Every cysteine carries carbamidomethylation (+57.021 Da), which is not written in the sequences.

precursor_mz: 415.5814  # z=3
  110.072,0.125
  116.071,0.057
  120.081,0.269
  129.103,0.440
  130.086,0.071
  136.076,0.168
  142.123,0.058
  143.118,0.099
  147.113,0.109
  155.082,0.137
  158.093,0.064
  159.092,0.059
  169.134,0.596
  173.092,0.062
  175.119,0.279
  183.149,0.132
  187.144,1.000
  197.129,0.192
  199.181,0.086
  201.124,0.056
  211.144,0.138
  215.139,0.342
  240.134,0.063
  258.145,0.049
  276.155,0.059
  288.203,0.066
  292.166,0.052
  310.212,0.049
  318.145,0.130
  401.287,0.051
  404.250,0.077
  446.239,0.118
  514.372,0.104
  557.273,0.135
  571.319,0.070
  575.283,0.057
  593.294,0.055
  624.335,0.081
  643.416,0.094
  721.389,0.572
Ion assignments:
129.103,y1-H2O
130.086,y1-NH3
136.076,imm. Y
147.113,y1
155.082,int(PG)
183.149,int(LP-CO)
187.144,a2
197.129,b2-H2O
211.144,int(LP)
215.139,b2
258.145,y2-H2O
276.155,y2
292.166,int(YK)
310.212,b3-H2O
318.145,int(PGY)
404.250,y3
446.239,int(PGYK)
575.283,int(PGYKE)
624.335,y5
721.389,y6
Ranked matches:
1) TLLPVPGYKEK (0.99)
Modifications: none
Molecular formula: C59H97N13O16
Explained intensity: 62%
Cleavages seen: 6 of 10
Source protein: Valine--tRNA ligase (Vars1, Q9Z1Q9)
Measured neutral mass: 1243.722 Da
Stretches of unproven order: T1-L2, L3-V5, G7-Y8

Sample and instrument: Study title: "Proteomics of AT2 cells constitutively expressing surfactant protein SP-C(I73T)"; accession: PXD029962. The sample was prepared from Mus musculus. Sample details: strain: C57BL/6J; material: isolated lung alveolar type 2 cells; genotype: wild type (WT/CreERT). Protein cleavage by trypsin. MS instrument: Q Exactive HF | fragmentation: HCD.